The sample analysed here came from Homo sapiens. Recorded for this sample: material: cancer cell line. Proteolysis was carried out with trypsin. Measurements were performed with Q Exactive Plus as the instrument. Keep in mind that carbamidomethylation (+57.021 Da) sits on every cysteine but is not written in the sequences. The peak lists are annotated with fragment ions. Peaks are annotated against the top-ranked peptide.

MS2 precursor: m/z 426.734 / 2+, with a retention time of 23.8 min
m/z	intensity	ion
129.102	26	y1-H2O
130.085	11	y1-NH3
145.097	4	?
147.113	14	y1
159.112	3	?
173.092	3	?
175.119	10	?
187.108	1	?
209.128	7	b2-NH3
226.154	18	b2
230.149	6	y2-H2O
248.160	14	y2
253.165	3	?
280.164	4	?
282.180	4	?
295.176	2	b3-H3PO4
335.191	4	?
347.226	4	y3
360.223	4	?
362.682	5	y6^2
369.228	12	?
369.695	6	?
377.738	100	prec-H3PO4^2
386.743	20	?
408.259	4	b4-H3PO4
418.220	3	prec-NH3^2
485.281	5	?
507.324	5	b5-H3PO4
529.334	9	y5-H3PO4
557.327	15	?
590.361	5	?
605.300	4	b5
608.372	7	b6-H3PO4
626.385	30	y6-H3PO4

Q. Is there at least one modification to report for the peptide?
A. Yes (phosphorylation on S3).

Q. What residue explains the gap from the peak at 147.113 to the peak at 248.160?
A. Spacing 101.047 -> threonine (T), residue mass 101.048.

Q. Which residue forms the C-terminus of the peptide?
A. Lysine (K).

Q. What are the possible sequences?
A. KPS(+79.97)IVTK, probability 0.99

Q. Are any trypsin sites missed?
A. Missed cleavages: none.

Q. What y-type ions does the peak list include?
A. y1, y2, y3 and y6.